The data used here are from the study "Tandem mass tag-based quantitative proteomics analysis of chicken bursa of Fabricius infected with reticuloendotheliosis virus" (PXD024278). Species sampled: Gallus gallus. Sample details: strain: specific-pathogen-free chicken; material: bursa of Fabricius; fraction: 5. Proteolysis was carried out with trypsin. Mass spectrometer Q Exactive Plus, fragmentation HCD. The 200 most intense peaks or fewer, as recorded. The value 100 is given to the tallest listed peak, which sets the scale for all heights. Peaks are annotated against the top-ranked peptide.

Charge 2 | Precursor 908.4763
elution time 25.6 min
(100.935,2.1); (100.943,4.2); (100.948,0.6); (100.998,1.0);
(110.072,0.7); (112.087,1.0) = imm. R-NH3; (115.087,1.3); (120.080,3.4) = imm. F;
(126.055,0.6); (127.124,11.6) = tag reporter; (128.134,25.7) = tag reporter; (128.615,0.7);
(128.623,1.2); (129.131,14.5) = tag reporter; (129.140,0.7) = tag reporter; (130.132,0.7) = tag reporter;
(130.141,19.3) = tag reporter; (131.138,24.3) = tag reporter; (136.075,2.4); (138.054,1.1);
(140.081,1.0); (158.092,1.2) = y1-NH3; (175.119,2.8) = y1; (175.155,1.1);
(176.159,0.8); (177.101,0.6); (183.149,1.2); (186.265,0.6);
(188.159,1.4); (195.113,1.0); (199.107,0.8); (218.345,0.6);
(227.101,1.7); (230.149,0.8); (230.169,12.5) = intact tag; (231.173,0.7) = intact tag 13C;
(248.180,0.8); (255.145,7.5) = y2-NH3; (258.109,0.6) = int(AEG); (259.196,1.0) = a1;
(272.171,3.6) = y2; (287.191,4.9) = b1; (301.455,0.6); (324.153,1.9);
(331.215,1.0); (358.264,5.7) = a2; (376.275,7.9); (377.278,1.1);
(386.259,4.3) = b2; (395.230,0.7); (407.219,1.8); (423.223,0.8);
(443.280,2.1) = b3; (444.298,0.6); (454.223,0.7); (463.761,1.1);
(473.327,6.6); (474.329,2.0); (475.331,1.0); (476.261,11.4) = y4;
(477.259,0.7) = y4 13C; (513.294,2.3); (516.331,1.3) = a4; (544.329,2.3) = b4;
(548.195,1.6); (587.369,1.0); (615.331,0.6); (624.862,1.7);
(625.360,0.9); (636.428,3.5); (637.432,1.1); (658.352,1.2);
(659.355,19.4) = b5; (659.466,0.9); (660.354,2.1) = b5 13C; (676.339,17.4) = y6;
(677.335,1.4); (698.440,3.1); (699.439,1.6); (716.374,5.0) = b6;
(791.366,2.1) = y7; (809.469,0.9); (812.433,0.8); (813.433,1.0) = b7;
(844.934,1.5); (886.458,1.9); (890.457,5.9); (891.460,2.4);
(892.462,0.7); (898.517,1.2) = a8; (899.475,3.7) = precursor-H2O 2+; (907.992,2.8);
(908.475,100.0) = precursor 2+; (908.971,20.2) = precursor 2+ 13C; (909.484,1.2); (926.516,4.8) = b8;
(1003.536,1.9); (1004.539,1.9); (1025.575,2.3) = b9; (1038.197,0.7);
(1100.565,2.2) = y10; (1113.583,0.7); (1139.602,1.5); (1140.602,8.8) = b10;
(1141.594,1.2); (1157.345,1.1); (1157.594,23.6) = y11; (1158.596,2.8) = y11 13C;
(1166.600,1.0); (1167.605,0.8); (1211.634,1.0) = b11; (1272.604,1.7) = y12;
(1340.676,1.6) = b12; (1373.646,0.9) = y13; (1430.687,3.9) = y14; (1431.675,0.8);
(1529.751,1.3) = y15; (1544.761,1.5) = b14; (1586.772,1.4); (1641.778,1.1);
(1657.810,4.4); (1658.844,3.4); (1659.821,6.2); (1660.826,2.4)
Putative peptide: (tmt)-GVGTDGPLVDAEGFPR
Probability correct: 99%
Mods: a TMT 6/10/11-plex tag on the N-terminus; Molecular formula: C77[13C]4H127N20[15N]O26; Precursor mass error: +0.8 ppm; Share of listed intensity explained: 76%; Backbone bonds with an ion: 14 of 15; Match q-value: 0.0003; From protein: 26S proteasome non-ATPase regulatory subunit 9 (RCJMB04_16d3, Q5ZJS1); Residues whose order the peaks leave open: G13-F14